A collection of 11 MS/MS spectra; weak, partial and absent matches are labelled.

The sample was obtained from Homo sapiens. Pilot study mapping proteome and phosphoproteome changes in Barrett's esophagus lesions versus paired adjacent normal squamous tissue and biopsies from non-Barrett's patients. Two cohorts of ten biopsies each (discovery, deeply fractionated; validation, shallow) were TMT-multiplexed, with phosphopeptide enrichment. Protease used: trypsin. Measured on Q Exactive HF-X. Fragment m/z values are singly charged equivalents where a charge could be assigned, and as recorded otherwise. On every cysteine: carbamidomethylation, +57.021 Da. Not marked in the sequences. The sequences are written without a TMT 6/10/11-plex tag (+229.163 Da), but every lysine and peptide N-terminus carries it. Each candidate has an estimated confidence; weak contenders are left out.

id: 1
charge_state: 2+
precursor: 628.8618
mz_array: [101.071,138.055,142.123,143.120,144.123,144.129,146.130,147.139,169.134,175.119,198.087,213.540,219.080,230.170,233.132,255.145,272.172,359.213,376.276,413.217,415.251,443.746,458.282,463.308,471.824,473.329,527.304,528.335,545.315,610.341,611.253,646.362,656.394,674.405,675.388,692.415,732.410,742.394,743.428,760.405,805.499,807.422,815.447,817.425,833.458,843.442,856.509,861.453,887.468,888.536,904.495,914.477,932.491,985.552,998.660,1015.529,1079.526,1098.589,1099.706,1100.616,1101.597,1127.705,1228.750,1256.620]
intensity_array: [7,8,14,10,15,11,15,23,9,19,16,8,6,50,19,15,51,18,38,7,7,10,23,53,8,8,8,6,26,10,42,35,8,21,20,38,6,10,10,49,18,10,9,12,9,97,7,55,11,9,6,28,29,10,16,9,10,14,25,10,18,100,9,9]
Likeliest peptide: ANIQSLEPR
Confidence: good
Alternatives: n/a
Calculated monoisotopic mass: 1255.7087 Da; Explained intensity: 15%; Organism: Homo sapiens; Neutral mass: 1255.709 Da; Stretches of unproven order: A1-N2
Marked peaks: 175.12 -> y1 +R, 272.17 -> y2 +P, 415.25 -> b2 +AN, 528.34 -> b3 +I, 656.39 -> b4 +Q, 743.43 -> b5 +S, 856.51 -> b6 +L, 985.55 -> b7 +E, 255.15 -> y2-17, 101.07 -> imm(Q), 230.17 -> whole tag

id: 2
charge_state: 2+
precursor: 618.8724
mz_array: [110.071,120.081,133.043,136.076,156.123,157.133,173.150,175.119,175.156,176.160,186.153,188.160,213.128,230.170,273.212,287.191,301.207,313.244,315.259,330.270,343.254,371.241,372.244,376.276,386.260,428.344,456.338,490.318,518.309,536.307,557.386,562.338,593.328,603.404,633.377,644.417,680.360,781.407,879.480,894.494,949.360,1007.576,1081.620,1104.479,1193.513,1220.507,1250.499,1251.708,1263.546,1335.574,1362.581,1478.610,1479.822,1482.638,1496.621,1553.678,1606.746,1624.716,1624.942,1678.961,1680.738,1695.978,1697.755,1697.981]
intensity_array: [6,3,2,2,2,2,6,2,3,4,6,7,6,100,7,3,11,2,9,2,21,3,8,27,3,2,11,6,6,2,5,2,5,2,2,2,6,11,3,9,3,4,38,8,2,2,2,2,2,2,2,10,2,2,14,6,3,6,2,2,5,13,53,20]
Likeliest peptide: LITSGCK
Confidence: firm
Alternatives: n/a
Calculated monoisotopic mass: 1235.7313 Da; Explained intensity: 40%; Organism: Homo sapiens; Neutral mass: 1235.730 Da; Stretches of unproven order: none
Marked peaks: 376.28 -> y1 +K, 536.31 -> y2 +C, 593.33 -> y3 +G, 680.36 -> y4 +S, 781.41 -> y5 +T, 894.49 -> y6 +I, 343.25 -> b1 +L, 456.34 -> b2 +I, 557.39 -> b3 +T, 644.42 -> b4 +S, 315.26 -> a1, 428.34 -> a2, 133.04 -> imm(C(cam)), 230.17 -> whole tag

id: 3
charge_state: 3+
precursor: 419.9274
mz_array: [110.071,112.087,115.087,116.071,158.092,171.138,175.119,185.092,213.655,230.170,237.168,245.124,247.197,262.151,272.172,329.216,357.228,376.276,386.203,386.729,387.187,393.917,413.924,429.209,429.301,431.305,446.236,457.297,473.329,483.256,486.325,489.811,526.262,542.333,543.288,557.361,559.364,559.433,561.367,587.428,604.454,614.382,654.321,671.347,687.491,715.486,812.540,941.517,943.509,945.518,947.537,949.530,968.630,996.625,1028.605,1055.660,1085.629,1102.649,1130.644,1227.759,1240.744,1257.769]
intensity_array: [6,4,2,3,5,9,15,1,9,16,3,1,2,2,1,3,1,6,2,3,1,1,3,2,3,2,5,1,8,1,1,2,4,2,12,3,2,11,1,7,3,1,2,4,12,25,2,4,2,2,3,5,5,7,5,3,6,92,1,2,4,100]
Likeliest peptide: KQPPSSR
Confidence: firm
Alternatives: n/a
Calculated monoisotopic mass: 1256.7607 Da; Explained intensity: 55%; Organism: Homo sapiens; Neutral mass: 1256.760 Da; Stretches of unproven order: P4-S5
Marked peaks: 175.12 -> y1 +R, 262.15 -> y2 +S, 446.24 -> y4 +PS, 543.29 -> y5 +P, 671.35 -> y6 +Q, 587.43 -> b1 +K, 715.49 -> b2 +Q, 812.54 -> b3 +P, 996.63 -> b5 +PS, 542.33 -> b6(2+) +S, 158.09 -> y1-17, 245.12 -> y2-17, 429.21 -> y4-17, 526.26 -> y5-17, 654.32 -> y6-17, 489.81 -> b5-18(2+), 559.43 -> a1, 687.49 -> a2, 968.63 -> a5, 413.92 -> parent-18(3+), 1257.77 -> parent, 112.09 -> imm(R-17), 230.17 -> whole tag

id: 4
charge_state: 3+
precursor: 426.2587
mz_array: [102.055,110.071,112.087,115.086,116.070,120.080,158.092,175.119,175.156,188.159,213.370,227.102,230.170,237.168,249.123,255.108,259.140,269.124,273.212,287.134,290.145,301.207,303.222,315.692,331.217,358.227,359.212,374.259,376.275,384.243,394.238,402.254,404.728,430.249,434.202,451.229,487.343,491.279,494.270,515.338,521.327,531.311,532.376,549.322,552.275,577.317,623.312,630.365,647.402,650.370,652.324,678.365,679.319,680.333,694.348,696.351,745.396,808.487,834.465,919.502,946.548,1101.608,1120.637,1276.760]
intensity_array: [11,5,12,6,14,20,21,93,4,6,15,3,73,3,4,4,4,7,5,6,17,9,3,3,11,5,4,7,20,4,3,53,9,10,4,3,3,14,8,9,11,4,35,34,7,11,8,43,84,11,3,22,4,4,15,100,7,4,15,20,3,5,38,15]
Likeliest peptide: TALDDRK
Confidence: firm
Alternatives: n/a
Calculated monoisotopic mass: 1275.7552 Da; Explained intensity: 38%; Organism: Homo sapiens; Neutral mass: 1275.754 Da; Stretches of unproven order: none
Marked peaks: 376.28 -> y1 +K, 532.38 -> y2 +R, 647.40 -> y3 +D, 946.55 -> y6 +ALD, 331.22 -> b1 +T, 402.25 -> b2 +A, 515.34 -> b3 +L, 630.37 -> b4 +D, 745.40 -> b5 +D, 315.69 -> y3-17(2+), 384.24 -> b2-18, 303.22 -> a1, 374.26 -> a2, 487.34 -> a3, 1276.76 -> parent, 112.09 -> imm(R-17), 230.17 -> whole tag

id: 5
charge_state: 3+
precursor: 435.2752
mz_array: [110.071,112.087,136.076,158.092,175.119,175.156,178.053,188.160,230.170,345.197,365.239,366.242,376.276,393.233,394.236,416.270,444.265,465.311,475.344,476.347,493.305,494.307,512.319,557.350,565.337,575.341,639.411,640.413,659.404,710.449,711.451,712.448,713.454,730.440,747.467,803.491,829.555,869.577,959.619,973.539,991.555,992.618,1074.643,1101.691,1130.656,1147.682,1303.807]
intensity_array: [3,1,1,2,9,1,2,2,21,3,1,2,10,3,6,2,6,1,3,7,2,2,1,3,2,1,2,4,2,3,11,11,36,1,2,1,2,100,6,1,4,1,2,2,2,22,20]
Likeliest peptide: DVLAGSKR
Confidence: good
Alternatives: n/a
Calculated monoisotopic mass: 1302.8025 Da; Explained intensity: 23%; Organism: Homo sapiens; Neutral mass: 1302.804 Da; Stretches of unproven order: A4-K7
Marked peaks: 175.12 -> y1 +R, 747.47 -> y5, 959.62 -> y7 +VL, 345.20 -> b1 +D, 444.27 -> b2 +V, 557.35 -> b3 +L, 158.09 -> y1-17, 659.40 -> y4-17, 730.44 -> y5-17, 416.27 -> a2, 1303.81 -> parent, 112.09 -> imm(R-17), 230.17 -> whole tag

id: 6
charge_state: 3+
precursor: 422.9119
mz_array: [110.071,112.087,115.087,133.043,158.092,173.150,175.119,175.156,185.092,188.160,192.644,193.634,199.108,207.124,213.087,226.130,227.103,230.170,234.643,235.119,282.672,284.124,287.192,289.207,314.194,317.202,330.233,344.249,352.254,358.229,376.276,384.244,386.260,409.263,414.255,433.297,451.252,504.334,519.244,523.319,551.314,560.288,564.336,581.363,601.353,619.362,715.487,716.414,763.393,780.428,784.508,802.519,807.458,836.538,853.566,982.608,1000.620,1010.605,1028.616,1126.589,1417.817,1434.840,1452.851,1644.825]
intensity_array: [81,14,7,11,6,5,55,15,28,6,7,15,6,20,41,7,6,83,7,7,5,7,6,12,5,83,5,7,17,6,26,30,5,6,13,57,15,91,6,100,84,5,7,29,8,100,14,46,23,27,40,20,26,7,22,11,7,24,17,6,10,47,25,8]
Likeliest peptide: SPHPDAGK
Confidence: firm
Alternatives: n/a
Calculated monoisotopic mass: 1265.7134 Da; Explained intensity: 59%; Organism: Homo sapiens; Neutral mass: 1265.714 Da; Stretches of unproven order: none
Marked peaks: 376.28 -> y1 +K, 433.30 -> y2 +G, 504.33 -> y3 +A, 619.36 -> y4 +D, 716.41 -> y5 +P, 317.20 -> b1 +S, 414.26 -> b2 +P, 551.31 -> b3 +H, 763.39 -> b5 +PD, 601.35 -> y4-18, 289.21 -> a1, 386.26 -> a2, 523.32 -> a3, 185.09 -> internal-PD-28, 207.12 -> internal-PH-28, 213.09 -> internal-PD, 235.12 -> internal-PH, 284.12 -> internal-PDA, 110.07 -> imm(H), 230.17 -> whole tag

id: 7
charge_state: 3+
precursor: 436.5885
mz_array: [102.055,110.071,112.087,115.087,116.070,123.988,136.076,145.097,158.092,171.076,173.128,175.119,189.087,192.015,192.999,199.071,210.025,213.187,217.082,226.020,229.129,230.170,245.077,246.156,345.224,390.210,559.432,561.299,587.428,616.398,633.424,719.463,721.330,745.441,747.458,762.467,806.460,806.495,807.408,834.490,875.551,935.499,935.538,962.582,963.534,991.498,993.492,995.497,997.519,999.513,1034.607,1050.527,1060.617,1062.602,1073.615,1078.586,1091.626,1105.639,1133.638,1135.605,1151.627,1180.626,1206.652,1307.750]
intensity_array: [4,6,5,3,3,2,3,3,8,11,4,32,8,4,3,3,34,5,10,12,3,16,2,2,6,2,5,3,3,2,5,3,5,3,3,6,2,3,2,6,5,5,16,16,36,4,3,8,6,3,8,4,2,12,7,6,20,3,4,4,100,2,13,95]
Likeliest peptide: KCSEVAR
Confidence: firm
Alternatives: n/a
Calculated monoisotopic mass: 1306.7433 Da; Explained intensity: 45%; Neutral mass: 1306.744 Da; Stretches of unproven order: none
Marked peaks: 175.12 -> y1 +R, 246.16 -> y2 +A, 345.22 -> y3 +V, 561.30 -> y5 +SE, 721.33 -> y6 +C, 587.43 -> b1 +K, 747.46 -> b2 +C, 834.49 -> b3 +S, 963.53 -> b4 +E, 1062.60 -> b5 +V, 1133.64 -> b6 +A, 158.09 -> y1-17, 229.13 -> y2-17, 559.43 -> a1, 719.46 -> a2, 806.50 -> a3, 935.54 -> a4, 1034.61 -> a5, 1105.64 -> a6, 1307.75 -> parent, 102.06 -> imm(E), 112.09 -> imm(R-17), 230.17 -> whole tag

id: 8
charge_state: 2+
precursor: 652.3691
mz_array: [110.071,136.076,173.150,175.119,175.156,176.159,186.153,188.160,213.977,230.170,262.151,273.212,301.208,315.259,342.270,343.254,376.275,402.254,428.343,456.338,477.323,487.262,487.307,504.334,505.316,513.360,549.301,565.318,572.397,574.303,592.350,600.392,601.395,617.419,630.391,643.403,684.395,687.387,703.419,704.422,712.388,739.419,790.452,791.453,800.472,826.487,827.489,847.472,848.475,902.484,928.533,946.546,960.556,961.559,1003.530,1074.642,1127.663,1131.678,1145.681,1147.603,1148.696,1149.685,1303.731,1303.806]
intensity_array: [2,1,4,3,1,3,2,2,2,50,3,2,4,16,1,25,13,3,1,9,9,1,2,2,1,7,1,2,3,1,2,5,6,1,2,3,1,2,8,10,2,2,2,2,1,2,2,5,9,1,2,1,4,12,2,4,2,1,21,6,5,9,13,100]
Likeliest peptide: ATYFSEK
Confidence: good
Alternatives: n/a
Calculated monoisotopic mass: 1302.7225 Da; Explained intensity: 24%; Organism: Homo sapiens; Neutral mass: 1302.724 Da; Stretches of unproven order: none
Marked peaks: 376.28 -> y1 +K, 505.32 -> y2 +E, 592.35 -> y3 +S, 739.42 -> y4 +F, 902.48 -> y5 +Y, 1003.53 -> y6 +T, 301.21 -> b1 +A, 402.25 -> b2 +T, 565.32 -> b3 +Y, 712.39 -> b4 +F, 487.31 -> y2-18, 273.21 -> a1, 684.40 -> a4, 1303.73 -> parent, 136.08 -> imm(Y), 230.17 -> whole tag

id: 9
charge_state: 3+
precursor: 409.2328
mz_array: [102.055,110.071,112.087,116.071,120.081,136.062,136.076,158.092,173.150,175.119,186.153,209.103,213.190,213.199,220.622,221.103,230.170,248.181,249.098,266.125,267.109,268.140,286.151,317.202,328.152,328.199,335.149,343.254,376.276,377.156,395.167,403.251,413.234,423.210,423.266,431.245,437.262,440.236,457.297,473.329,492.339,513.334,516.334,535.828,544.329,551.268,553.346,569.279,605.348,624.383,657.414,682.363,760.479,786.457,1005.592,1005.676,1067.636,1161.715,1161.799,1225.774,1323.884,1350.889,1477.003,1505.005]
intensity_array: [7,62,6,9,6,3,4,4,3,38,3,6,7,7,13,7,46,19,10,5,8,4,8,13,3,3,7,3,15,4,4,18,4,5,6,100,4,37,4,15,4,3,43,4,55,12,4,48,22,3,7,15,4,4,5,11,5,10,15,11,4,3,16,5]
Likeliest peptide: SNLIEHQR
Confidence: tentative
Alternatives: SNLLEHQR [tentative]
Neutral mass: 1224.677 Da
Marked peaks (best match): 175.12 -> y1 +R, 440.24 -> y3 +HQ, 220.62 -> y3(2+), 569.28 -> y4 +E, 682.36 -> y5 +I, 317.20 -> b1 +S, 431.25 -> b2 +N, 544.33 -> b3 +L, 657.41 -> b4 +I, 786.46 -> b5 +E, 158.09 -> y1-17, 286.15 -> y2-17, 423.21 -> y3-17, 551.27 -> y4-18, 413.23 -> b2-18, 403.25 -> a2, 516.33 -> a3, 249.10 -> internal-EH-18, 266.13 -> internal-HQ, 267.11 -> internal-EH, 377.16 -> internal-EHQ-18, 395.17 -> internal-EHQ, 102.06 -> imm(E), 110.07 -> imm(H), 112.09 -> imm(R-17), 230.17 -> whole tag

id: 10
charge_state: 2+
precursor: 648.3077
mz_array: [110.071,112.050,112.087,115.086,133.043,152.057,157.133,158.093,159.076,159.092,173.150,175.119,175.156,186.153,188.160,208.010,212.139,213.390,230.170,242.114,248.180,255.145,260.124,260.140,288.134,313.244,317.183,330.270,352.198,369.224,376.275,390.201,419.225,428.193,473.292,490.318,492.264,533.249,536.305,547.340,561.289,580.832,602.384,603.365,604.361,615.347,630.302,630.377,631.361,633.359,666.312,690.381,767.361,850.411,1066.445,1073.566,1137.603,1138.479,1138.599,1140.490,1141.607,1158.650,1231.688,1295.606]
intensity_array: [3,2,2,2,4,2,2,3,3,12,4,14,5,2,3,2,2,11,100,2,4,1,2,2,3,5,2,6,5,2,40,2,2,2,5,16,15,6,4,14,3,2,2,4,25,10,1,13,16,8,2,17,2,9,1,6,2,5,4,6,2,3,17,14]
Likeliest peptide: CFETCPPR
Confidence: good
Alternatives: n/a
Calculated monoisotopic mass: 1294.6001 Da; Explained intensity: 31%; Organism: Homo sapiens; Neutral mass: 1294.601 Da; Stretches of unproven order: F2-E3
Marked peaks: 175.12 -> y1 +R, 369.22 -> y3 +PP, 630.30 -> y5 +TC, 390.20 -> b1 +C, 666.31 -> b3 +FE, 767.36 -> b4 +T, 158.09 -> y1-17, 255.15 -> y2-17, 352.20 -> y3-17, 1295.61 -> parent, 112.09 -> imm(R-17), 133.04 -> imm(C(cam)), 230.17 -> whole tag

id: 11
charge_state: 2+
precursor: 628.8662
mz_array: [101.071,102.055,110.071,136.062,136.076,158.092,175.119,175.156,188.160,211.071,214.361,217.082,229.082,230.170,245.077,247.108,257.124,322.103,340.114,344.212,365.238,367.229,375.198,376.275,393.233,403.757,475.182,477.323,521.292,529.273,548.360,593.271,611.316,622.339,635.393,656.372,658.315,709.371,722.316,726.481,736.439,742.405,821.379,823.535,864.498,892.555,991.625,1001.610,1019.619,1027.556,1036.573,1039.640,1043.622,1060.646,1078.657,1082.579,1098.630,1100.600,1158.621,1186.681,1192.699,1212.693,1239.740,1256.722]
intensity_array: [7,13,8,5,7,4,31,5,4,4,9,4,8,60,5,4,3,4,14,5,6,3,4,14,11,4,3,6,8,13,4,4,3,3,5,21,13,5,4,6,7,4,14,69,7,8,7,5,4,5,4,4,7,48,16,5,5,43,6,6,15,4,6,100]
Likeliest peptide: YQTSATK
Confidence: good
Alternatives: n/a
Calculated monoisotopic mass: 1255.7178 Da; Explained intensity: 34%; Organism: Homo sapiens; Neutral mass: 1255.718 Da; Stretches of unproven order: none
Marked peaks: 376.28 -> y1 +K, 477.32 -> y2 +T, 548.36 -> y3 +A, 635.39 -> y4 +S, 736.44 -> y5 +T, 864.50 -> y6 +Q, 393.23 -> b1 +Y, 521.29 -> b2 +Q, 622.34 -> b3 +T, 709.37 -> b4 +S, 365.24 -> a1, 1256.72 -> parent, 101.07 -> imm(Q), 136.08 -> imm(Y), 230.17 -> whole tag